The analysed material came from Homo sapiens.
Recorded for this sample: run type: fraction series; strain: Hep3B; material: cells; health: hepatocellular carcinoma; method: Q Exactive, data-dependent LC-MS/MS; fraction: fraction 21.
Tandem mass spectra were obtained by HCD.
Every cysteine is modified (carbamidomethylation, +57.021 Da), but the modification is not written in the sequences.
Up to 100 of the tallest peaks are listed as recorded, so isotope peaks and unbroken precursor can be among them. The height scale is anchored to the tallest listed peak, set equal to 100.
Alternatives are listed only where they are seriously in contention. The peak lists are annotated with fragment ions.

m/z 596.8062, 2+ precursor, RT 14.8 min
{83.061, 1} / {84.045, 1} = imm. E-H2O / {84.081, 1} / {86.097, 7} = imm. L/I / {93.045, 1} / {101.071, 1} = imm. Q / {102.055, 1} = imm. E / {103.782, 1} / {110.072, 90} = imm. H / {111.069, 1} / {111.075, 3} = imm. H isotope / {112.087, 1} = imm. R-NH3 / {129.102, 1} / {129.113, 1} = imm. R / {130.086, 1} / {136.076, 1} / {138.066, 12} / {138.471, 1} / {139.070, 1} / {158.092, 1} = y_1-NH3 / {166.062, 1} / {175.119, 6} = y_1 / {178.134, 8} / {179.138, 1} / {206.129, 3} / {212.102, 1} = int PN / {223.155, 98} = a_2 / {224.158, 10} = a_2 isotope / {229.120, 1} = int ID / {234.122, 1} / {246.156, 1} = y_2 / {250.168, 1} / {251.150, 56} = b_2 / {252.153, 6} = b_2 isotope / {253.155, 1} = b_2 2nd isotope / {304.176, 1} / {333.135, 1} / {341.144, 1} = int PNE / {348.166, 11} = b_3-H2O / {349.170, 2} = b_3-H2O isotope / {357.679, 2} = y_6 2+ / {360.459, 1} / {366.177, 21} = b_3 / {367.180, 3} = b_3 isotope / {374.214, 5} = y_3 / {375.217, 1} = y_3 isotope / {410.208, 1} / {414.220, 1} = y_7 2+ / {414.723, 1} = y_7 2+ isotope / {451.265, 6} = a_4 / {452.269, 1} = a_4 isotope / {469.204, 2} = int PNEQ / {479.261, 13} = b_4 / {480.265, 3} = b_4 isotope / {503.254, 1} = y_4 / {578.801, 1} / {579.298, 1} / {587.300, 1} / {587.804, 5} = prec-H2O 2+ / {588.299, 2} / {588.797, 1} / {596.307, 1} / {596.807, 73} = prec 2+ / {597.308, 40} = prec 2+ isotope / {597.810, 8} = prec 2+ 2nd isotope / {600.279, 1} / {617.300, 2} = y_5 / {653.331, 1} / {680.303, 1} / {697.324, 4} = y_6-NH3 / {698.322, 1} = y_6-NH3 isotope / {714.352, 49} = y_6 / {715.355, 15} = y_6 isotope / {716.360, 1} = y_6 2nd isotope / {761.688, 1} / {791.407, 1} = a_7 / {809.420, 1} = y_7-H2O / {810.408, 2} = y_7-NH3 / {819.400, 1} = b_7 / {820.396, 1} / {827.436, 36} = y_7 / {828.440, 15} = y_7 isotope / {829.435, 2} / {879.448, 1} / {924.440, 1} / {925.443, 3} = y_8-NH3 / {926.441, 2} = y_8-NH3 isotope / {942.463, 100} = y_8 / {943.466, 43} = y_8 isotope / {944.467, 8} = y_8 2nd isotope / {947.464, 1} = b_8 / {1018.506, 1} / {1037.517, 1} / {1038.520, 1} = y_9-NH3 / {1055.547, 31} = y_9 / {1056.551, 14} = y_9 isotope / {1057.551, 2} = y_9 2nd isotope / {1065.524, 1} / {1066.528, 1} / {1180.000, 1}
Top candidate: HIDLPNEQAR (confidence 99%)
Modified residues: none
Elemental formula: C50H81N17O17
Precursor error: -1.5 ppm
Matched intensity: 95%
Cleavages seen: 9 of 9